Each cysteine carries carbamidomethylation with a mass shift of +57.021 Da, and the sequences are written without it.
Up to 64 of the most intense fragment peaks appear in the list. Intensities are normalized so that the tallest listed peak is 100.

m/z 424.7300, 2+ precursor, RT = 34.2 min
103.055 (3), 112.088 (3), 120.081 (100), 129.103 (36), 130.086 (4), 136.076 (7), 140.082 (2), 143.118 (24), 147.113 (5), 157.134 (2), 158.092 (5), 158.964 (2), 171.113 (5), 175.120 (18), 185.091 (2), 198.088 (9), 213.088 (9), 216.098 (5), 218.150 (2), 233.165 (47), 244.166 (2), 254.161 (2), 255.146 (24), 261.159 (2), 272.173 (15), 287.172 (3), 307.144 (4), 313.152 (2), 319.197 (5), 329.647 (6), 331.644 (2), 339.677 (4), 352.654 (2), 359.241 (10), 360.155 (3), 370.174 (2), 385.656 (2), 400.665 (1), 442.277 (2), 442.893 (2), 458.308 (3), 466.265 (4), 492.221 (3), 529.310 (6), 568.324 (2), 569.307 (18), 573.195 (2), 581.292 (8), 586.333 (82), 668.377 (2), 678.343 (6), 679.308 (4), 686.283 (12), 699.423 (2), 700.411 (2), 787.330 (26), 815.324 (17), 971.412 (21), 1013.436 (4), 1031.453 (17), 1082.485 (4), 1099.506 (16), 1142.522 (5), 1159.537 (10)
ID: AVPDFTAK (very high, 99%)
Intensity explained: 31%
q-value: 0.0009
Precursor neutral mass: 847.445 Da
Residues the ladder does not order: A1-V2
Assigned peaks:
- immonium F, 120.08
- y1-H2O+, 129.10
- a2+, 143.12
- y5+, 581.29
- y6+, 678.34
- y1+, 147.11
- b2+, 171.11
- y3+, 319.20
- y1-NH3+, 130.09
- y6++, 339.68
- y4+, 466.27
- int. PDF, 360.16
- y2+, 218.15

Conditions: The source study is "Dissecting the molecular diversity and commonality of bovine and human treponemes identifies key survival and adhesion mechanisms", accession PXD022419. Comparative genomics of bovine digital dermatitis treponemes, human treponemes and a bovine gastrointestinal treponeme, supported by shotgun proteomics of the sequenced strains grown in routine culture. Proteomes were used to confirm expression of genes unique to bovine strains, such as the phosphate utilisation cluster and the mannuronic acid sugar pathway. The sample: material: cell pellet. For digestion, trypsin was used. Instrument | Q Exactive.